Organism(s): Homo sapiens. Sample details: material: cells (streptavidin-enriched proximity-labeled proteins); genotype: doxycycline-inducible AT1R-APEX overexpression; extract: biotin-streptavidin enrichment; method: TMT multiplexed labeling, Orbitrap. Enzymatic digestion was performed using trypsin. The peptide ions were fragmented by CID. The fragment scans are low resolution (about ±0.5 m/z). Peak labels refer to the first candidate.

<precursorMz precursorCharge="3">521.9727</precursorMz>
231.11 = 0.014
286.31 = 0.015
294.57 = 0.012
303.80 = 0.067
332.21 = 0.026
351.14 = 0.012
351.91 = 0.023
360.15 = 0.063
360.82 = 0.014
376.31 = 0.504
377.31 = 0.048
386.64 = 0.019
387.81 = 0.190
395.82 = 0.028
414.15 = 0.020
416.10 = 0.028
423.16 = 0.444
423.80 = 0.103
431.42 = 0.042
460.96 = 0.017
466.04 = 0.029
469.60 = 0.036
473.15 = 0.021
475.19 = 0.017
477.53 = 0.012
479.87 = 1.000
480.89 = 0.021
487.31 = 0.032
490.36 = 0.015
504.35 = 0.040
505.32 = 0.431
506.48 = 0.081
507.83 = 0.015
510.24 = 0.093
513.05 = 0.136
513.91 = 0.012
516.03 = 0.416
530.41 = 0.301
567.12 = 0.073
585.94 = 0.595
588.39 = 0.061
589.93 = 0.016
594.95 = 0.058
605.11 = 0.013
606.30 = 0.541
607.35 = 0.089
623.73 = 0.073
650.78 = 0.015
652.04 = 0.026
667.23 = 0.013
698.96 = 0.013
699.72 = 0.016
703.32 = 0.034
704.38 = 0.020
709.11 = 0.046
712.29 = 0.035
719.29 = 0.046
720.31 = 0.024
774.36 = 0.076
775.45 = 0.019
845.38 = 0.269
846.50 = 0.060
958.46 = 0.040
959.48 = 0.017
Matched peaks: 376.31 -> y1; 505.32 -> y2; 606.30 -> y3; 303.80 -> y3^2; 719.29 -> y4; 360.15 -> y4^2; 395.82 -> y5^2; 431.42 -> y6^2; 703.32 -> b5; 774.36 -> b6; 387.81 -> b6^2; 845.38 -> b7; 423.16 -> b7^2; 958.46 -> b8; 479.87 -> b8^2; 530.41 -> b9^2; 594.95 -> b10^2; 487.31 -> y2-18; 588.39 -> y3-18; 585.94 -> b10-18^2; 516.03 -> parent-18^3; 377.31 -> y1 isotope; 506.48 -> y2 isotope; 607.35 -> y3 isotope; 704.38 -> b5 isotope; 720.31 -> y4 isotope; 775.45 -> b6 isotope; 846.50 -> b7 isotope; 959.48 -> b8 isotope
Call: [TMT6plex]-SDGTIAAITEK[TMT6plex]
Est. probability: 0.99
PTMs: a TMT 6/10/11-plex tag on the N-terminus and a TMT 6/10/11-plex tag on K11
Molecular formula: C62[13C]8H120N14[15N]2O23
Monoisotopic mass: 1562.8921 Da
Explained intensity: 84%
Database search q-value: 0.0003
Protein: Sodium- and chloride-dependent GABA transporter 3 (SLC6A11, P48066)
Protein's organism: Homo sapiens
Neutral mass: 1562.896 Da